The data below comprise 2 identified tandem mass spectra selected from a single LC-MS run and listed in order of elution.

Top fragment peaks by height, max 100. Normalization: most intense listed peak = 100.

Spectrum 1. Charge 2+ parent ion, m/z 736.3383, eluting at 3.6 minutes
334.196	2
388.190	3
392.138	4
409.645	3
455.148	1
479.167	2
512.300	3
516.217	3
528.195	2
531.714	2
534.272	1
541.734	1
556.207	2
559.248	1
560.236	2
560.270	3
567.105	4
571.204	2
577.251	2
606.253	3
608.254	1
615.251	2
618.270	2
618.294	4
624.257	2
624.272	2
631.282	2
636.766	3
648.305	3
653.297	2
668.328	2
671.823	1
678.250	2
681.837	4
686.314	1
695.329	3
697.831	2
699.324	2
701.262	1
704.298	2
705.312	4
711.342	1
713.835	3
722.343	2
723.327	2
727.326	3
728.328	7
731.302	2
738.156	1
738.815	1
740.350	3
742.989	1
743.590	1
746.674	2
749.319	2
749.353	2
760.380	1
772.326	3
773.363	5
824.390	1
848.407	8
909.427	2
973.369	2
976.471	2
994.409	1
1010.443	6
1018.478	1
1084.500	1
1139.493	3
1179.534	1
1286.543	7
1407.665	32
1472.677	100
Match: (cam)-KFEDATVQSDM(ox)K
Estimated confidence: good, 85%
Could also be: K(cam)FEDATVQSDM(ox)K [speculative, 5%]
The peaks do not settle the modification site.
PTMs: carbamidomethylation on the N-terminus and oxidation on M11
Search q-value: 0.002
Peak identities for the leading candidate:
b7 848.41
y11 1286.54
y9 1010.44
y6-H2O 705.31
prec-H2O++ 727.33
b5 648.31
y5-H2O 606.25
y10 1139.49
y5-CH4SO 560.27
b4 577.25
b5-NH3 631.28
y6 723.33
b4-NH3 560.24
b6 749.35
b8 976.47
y5 624.27
b4-H2O 559.25
y7-CH4SO 760.38
y7 824.39

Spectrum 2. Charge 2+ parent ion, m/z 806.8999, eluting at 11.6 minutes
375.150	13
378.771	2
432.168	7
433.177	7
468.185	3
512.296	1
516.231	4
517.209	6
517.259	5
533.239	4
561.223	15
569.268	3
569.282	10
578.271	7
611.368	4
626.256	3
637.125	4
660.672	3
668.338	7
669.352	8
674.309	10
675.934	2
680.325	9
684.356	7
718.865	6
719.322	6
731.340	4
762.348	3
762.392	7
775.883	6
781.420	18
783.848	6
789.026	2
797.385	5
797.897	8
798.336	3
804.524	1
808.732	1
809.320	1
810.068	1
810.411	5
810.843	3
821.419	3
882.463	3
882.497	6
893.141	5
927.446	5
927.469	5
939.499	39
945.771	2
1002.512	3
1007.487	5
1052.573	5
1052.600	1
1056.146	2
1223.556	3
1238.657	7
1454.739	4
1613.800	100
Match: (cam)-TSEWIGTIVEQHR
Estimated confidence: good, 85%
PTMs: carbamidomethylation on the N-terminus
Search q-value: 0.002
Peak identities:
y8 939.50
y6 781.42
b4 561.22
b3 375.15
b5 674.31
y4 569.28
prec-H2O++ 797.90
y5 668.34
y10 1238.66
y11++ 684.36
y12-H2O++ 718.87
y9 1052.57
b8-H2O 927.45
y12 1454.74
b6 731.34
y7 882.46

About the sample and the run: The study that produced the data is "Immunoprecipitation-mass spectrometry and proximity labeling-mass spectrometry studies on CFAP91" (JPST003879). The sample under study is from Mus musculus. Recorded for this sample: method: nanoLC-MS/MS, timsTOF Pro. Digested with trypsin.